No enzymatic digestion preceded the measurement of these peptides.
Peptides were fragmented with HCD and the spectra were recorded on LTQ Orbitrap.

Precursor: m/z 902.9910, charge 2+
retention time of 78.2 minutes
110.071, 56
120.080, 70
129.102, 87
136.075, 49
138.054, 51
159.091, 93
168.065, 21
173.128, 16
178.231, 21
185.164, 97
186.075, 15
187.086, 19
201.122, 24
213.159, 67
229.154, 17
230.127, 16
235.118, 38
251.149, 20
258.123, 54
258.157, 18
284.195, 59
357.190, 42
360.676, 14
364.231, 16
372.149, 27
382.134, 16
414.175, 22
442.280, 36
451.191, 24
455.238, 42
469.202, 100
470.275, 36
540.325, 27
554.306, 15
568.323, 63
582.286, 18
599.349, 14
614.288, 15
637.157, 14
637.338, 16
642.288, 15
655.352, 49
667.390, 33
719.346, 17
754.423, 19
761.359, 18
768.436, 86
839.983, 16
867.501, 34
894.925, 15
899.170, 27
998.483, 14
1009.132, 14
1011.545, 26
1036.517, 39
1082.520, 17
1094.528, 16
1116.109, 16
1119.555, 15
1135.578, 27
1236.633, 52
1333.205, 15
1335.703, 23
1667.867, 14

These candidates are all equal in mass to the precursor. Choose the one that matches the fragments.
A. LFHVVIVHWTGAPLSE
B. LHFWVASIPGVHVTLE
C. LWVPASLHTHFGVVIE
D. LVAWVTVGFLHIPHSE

LVAWVTVGFLHIPHSE, labeled D. Matched b and y ions stand at 0 for A, 2 for B, 1 for C and 11 for D.

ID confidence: confident
Assignments: 110.07 Imm-H | 120.08 Imm-F | 159.09 Imm-W | 185.16 a2 | 213.16 b2 | 284.20 b3 | 357.19 internal VAW | 364.23 internal LHI | 372.15 y3 | 442.28 a4 | 451.19 y4-H2O | 455.24 internal GFLH | 469.20 y4 | 470.28 b4 | 582.29 y5 | 719.35 y6 | 1036.52 y9 | 1135.58 y10 | 1236.63 y11 | 1335.70 y12